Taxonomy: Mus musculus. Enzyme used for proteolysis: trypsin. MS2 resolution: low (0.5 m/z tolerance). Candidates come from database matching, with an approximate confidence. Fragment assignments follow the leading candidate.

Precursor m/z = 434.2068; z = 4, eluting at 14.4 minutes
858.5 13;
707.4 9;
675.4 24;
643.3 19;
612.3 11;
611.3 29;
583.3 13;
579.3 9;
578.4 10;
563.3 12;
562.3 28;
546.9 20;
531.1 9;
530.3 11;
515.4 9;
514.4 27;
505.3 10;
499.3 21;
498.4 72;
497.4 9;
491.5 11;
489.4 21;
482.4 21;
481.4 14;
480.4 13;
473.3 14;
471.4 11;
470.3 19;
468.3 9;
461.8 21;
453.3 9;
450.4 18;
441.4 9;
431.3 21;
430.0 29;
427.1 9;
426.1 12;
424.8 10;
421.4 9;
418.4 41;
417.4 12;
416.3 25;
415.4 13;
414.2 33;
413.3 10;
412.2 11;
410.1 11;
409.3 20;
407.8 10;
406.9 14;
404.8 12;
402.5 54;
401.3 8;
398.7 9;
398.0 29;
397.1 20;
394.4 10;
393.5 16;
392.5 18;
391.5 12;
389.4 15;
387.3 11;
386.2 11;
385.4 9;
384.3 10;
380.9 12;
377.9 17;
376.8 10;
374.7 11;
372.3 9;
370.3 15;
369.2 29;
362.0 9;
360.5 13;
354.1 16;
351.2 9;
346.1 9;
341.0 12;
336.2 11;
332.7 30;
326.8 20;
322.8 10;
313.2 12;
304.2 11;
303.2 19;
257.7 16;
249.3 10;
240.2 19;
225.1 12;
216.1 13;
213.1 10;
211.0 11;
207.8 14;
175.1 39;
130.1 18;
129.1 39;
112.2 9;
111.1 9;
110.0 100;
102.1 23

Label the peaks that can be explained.
175.1,y1
303.2,y2
431.3,y3
707.4,y5
418.4,y6(2+)
461.8,y7(2+)
530.3,y8(2+)
562.3,b4
675.4,b5
406.9,b6(2+)
450.4,b7(2+)
514.4,b8(2+)
414.2,y3-NH3
129.1,a1
110.0,Imm-H
415.4,y3-NH3 M+1
563.3,b4 M+1

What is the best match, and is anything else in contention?
RM(ox)EELHSQEM(ox)QKR
Conf.: 99%
Could also be: nothing close

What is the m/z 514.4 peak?
m/z 514.4 is due to b8(2+), that is, the first 8 residues (RMEELHSQ), charge 2+.

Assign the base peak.
Ion Imm-H is the peak at m/z 110.0: the immonium ion of histidine.

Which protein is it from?
Splicing factor, proline- and glutamine-rich (Sfpq, Q8VIJ6), residues 540 to 552.

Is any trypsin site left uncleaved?
2, after R1 and K12.